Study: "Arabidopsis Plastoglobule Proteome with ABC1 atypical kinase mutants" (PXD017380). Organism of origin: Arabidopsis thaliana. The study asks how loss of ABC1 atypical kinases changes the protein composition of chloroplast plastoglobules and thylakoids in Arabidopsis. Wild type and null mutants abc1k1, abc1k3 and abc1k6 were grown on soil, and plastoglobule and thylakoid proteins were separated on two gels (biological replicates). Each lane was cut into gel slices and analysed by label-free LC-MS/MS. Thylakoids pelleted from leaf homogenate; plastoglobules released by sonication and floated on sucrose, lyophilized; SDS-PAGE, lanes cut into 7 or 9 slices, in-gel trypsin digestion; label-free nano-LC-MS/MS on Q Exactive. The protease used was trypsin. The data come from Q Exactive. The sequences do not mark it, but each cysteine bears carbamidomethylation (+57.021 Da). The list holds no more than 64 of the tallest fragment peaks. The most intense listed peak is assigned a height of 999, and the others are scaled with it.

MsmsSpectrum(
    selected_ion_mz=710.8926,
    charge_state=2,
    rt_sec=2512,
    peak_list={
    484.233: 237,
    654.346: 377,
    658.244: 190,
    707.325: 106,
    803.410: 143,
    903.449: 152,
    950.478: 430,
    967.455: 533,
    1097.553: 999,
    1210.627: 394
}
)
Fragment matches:
- 803.410: y7
- 950.478: y8
- 1097.553: y9
- 1210.627: y10
- 654.346: y11++
Leading candidate: IPLFFDTTELPK, 0.90
Calculated mass: 1419.7650 Da
Precursor error: +4.0 ppm
Matched intensity: 66%
Backbone bonds with an ion: 5 of 11
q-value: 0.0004
Neutral mass: 1419.771 Da
Order not shown by the fragments: D6-K12